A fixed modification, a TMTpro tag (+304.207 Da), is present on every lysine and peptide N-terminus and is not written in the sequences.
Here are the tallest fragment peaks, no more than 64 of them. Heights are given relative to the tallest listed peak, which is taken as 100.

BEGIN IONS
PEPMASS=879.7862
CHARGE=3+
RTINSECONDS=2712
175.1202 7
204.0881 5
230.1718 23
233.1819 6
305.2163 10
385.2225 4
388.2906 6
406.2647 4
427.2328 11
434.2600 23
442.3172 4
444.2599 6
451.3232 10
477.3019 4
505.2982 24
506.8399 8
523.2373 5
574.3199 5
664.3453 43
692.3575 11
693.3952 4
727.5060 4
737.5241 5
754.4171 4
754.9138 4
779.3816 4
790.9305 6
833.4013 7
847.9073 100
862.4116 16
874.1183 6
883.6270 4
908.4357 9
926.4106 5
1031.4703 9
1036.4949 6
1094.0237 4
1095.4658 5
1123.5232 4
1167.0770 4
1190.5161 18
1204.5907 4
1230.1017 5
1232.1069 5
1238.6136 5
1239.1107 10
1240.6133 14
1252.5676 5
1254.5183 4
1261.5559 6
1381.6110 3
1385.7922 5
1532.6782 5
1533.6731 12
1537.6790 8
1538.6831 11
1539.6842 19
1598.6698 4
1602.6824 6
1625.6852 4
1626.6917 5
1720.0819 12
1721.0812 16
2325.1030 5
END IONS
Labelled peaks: 451.3232 = y_1 +K, 883.6270 = y_2 +K, 442.3172 = y_2++, 506.8399 = y_3++ +E, 1385.7922 = y_6 +EED, 693.3952 = y_6++, 692.3575 = b_5, 908.4357 = b_7 +SE, 1036.4949 = b_8 +Q, 1123.5232 = b_9 +S, 1252.5676 = b_10 +E, 1381.6110 = b_11 +E, 1625.6852 = b_13 +ED, 1094.0237 = b_15++ +EK, 874.1183 = precursor-NH3+++, 305.2163 = tag ion, 1626.6917 = b_13 isotope
First choice: GGGSESEQSEEEDEKK
Posterior probability: 0.90
Molecular formula: C90[13C]21H180N22[15N]6O44 | Theoretical neutral mass: 2636.3235 Da | Precursor mass error: +5.0 ppm | From protein: AP-3 complex subunit beta-2 (Ap3b2, Q9JME5) | Position in protein: 728-743 | Organism: Mus musculus | Neutral mass: 2636.337 Da | Order taken from the database: G1-E5, S6-E7, E12-D13

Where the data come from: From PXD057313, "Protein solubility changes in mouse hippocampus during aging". The material is from Mus musculus. Recorded for this sample: run type: fraction series; material: hippocampus; fraction: 14. Protein digestion was performed with trypsin. Instrument: Orbitrap Exploris 480; fragmentation: HCD.